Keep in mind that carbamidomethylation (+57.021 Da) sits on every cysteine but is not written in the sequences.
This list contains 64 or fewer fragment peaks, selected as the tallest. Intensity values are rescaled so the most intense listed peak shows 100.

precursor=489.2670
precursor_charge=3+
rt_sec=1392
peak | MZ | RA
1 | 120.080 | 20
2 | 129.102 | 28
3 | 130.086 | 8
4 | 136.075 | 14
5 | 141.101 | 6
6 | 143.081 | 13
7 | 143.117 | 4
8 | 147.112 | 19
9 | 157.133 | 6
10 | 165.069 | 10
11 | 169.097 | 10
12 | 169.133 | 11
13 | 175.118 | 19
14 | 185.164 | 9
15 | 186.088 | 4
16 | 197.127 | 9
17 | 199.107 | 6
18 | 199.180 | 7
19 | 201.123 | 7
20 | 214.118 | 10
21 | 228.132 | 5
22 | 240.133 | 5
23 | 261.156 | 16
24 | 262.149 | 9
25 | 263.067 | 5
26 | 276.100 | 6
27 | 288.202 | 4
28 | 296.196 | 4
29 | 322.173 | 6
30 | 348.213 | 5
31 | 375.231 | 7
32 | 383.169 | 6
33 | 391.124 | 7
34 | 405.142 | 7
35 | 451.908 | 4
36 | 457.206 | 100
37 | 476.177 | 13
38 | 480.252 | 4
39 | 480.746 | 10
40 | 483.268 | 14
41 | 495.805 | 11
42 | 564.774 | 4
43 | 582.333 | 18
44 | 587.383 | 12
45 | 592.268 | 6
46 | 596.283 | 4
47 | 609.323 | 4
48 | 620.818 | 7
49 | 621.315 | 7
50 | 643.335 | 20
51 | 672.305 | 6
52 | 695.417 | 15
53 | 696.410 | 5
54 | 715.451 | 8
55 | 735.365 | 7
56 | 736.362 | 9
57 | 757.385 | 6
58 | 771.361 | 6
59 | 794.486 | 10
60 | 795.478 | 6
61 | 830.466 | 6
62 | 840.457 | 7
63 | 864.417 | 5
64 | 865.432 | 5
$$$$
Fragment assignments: 147.112 y1 +K; 483.268 y4 +HQA; 582.333 y5 +V; 695.417 y6 +I; 348.213 y6++; 794.486 y7 +V; 495.805 y9++ +PV; 276.100 b2 +M[Oxidation]Q; 405.142 b3 +E; 476.177 b4 +A; 672.305 b6 +PV; 771.361 b7 +V; 129.102 y1-H2O; 130.086 y1-NH3; 201.123 y2-NH3; 296.196 internal PVV
Top hit: M[Oxidation]QEAPVVIVHQAK (confidence 0.99)
Modified residues: oxidation on M1
Molecular formula: C64H108N18O19S
Error: +2.2 ppm
Explained intensity: 27%
Backbone bonds with an ion: 8 of 12
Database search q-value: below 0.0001
Protein's organism: Caenorhabditis elegans

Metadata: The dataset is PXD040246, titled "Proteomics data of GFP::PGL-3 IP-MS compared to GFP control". Source organism: Caenorhabditis elegans. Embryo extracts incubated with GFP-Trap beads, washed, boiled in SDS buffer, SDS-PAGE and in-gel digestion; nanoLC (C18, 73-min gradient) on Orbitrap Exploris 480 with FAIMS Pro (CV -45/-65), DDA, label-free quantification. Recorded for this sample: material: embryos; treatment: heat stress (26 °C); extract: GFP-Trap immunoprecipitation. The protease here was trypsin. The fragmentation method was HCD, and the measurements were made on Orbitrap Exploris 480.